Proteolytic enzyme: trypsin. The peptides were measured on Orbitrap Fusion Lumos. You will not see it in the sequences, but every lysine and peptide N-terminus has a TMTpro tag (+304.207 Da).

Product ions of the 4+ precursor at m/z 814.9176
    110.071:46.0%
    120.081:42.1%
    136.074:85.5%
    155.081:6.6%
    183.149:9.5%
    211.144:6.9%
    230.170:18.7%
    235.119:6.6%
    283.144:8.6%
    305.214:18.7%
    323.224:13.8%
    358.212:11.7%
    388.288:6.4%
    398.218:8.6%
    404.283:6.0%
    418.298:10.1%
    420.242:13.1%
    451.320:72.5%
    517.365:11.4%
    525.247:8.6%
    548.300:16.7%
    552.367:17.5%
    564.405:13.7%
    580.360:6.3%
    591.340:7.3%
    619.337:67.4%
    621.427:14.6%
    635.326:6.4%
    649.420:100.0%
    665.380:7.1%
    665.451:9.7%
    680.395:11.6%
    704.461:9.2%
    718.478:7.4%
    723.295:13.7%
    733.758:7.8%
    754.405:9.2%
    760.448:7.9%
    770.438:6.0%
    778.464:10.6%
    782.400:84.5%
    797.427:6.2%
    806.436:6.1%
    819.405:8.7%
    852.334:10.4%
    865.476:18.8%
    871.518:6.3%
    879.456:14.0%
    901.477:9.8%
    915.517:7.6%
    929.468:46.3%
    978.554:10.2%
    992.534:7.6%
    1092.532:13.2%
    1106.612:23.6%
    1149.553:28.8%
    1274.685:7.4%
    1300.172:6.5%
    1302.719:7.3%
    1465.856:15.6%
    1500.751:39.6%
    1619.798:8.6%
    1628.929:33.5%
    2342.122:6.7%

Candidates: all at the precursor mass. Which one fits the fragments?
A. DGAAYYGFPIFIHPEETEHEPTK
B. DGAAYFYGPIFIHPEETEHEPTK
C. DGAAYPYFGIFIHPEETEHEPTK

B. Matching b and y ions: 13 for A, 15 for B and 13 for C.

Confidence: confident
Fragment ions:
mz,ion
649.42,y3
136.07,imm. Y
782.40,b5
451.32,y1
619.34,b4
929.47,b6
110.07,imm. H
120.08,imm. F
1500.75,y10
1149.55,b8
305.21,whole tag
552.37,y2
548.30,b3
723.30,internal PEETEH
1092.53,b7
420.24,b1
358.21,internal PIF
778.46,y4
901.48,a6
183.15,internal PI-CO
754.41,a5
819.41,y11++
1619.80,y11-H2O
398.22,internal FIH
760.45,y4-H2O
915.52,y5
591.34,a4
211.14,internal PI
2342.12,b18
235.12,internal HP
155.08,internal GP